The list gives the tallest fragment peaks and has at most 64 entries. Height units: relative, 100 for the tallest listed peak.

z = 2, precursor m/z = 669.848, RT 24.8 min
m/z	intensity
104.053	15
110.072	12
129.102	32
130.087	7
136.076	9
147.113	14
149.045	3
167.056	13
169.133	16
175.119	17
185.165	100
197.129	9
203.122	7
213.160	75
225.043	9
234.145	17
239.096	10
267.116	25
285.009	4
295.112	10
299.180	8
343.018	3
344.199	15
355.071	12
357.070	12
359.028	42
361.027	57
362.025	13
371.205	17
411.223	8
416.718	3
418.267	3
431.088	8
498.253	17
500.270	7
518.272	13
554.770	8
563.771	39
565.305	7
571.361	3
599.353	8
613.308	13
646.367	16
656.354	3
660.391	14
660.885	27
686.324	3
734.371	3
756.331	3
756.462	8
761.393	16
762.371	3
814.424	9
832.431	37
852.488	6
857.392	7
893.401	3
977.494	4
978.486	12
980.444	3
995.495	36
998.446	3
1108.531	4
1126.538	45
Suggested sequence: LVMYADKFHSK (prob. 99%)
Mods: none
Formula: C62H95N15O16S
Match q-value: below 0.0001
Source protein: HD domain-containing protein (FRAAL3713, Q0RJF6)
Taxon: Frankia alni
Neutral mass: 1337.681 Da
Order not shown by the fragments: none
Fragment matches: imm(M) at 104.05, imm(H) at 110.07, y1-H2O at 129.10, y1-NH3 at 130.09, imm(Y) at 136.08, y1 at 147.11, a2 at 185.17, b2 at 213.16, y2 at 234.15, internal-MY-CO at 267.12, internal-MY at 295.11, b3 at 344.20, y3 at 371.21, y7²⁺ at 416.72, y8²⁺ at 498.25, y4 at 518.27, y9-H2O²⁺ at 554.77, y9²⁺ at 563.77, y10²⁺ at 613.31, y5 at 646.37, y6 at 761.39, y7-H2O at 814.42, y7 at 832.43, y8-H2O at 977.49, y8 at 995.50, y9-H2O at 1108.53, y9 at 1126.54

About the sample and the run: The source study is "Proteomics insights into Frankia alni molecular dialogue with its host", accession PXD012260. In terms of species, the sample is from Frankia alni ACN14a. Sample conditions: strain: ACN14a. Protease used: trypsin. The spectra were recorded on Q Exactive.